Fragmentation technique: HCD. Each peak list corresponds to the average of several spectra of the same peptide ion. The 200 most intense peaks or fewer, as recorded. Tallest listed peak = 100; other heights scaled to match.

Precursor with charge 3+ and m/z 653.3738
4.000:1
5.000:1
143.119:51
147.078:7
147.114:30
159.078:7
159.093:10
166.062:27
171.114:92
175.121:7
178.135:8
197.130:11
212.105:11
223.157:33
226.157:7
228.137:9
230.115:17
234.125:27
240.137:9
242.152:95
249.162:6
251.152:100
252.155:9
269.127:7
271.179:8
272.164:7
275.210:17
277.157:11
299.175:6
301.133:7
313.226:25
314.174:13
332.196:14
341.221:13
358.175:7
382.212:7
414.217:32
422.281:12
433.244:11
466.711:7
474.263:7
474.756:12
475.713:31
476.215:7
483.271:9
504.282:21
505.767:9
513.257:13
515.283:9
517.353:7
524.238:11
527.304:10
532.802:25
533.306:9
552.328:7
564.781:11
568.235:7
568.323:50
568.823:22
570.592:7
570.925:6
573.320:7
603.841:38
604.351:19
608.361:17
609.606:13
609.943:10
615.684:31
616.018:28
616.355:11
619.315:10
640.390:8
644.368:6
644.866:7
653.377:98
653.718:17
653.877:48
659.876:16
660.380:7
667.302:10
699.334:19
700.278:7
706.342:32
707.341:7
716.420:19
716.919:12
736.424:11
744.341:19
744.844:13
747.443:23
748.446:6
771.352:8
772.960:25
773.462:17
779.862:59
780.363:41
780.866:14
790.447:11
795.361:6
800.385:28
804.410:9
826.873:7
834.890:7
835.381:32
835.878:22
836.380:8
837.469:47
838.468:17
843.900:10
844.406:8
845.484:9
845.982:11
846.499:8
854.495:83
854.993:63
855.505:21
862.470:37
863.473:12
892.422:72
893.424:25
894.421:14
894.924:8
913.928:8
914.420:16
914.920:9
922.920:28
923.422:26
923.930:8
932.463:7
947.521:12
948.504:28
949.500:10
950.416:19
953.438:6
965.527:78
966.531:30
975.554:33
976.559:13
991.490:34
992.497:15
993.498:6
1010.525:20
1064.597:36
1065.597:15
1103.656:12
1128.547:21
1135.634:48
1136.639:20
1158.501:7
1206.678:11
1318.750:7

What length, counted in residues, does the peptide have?
16 amino acid residues.

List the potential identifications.
LHYLLSQKLDTETIRK
Assignment confidence: 99%

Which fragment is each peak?
147.114 -> y1 | 517.353 -> y4 | 747.443 -> y6 | 862.470 -> y7 | 975.554 -> y8 | 1103.656 -> y9 | 552.328 -> y9++ | 1318.750 -> y11 | 659.876 -> y11++ | 716.420 -> y12++ | 772.960 -> y13++ | 854.495 -> y14++ | 615.684 -> y15+++ | 251.152 -> b2 | 414.217 -> b3 | 527.304 -> b4 | 640.390 -> b5 | 845.484 -> y14-H2O++ | 845.982 -> y14-NH3++ | 837.469 -> b7-H2O | 223.157 -> a2 | 653.377 -> p+++ | 252.155 -> b2 isotope | 616.018 -> y15+++ isotope | 616.355 -> y15+++ 2nd isotope | 653.718 -> p+++ isotope | 660.380 -> y11++ isotope | 716.919 -> y12++ isotope | 748.446 -> y6 isotope | 773.462 -> y13++ isotope | 838.468 -> b7-H2O isotope | 854.993 -> y14++ isotope | 855.505 -> y14++ 2nd isotope | 863.473 -> y7 isotope | 976.559 -> y8 isotope